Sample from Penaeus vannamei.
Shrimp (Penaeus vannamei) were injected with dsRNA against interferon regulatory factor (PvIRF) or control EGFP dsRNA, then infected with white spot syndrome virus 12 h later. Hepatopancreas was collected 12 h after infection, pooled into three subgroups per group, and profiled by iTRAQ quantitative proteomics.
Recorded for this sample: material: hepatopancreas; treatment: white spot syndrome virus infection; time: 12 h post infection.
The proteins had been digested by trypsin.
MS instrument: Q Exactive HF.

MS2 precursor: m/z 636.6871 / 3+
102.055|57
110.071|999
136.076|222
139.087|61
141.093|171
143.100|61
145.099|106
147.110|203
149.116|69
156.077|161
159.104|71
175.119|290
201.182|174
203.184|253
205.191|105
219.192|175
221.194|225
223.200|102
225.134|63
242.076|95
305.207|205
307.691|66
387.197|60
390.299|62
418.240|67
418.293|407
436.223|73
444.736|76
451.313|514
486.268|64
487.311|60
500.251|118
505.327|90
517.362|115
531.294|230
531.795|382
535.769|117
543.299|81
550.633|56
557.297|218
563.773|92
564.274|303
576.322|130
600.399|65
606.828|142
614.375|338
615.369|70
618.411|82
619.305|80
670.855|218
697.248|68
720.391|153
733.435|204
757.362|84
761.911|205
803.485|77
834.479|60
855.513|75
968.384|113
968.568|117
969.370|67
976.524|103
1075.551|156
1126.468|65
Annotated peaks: imm. H = 110.071, b1 = 418.293, b10^2+ = 670.855, b8^2+ = 557.297, b12-H2O^2+ = 761.911, b11^2+ = 720.391, b9^2+ = 606.828, b2 = 517.362, b7 = 976.524, b3 = 618.411, b3-H2O = 600.399, a1 = 390.299, imm. E = 102.055
Plausible peptides:
1. (itraq8)-LVTEGGDHVQVTHVL (confidence 0.99)
Mods: an iTRAQ 8-plex tag on the N-terminus | Formula: C77[13C]7H138N23[15N]O26 | Calculated monoisotopic mass: 1907.0419 Da | Mass error: -1.3 ppm | Explained intensity: 29% | Backbone bonds with an ion: 8 of 14 | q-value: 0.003 | Protein match: Condensation domain-containing protein (C7M84_019333, A0A3R7SIT6) | Protein positions: 436-450 | Species: Penaeus vannamei | Observed mass: 1907.039 Da | Cleavage: one end was not made by the enzyme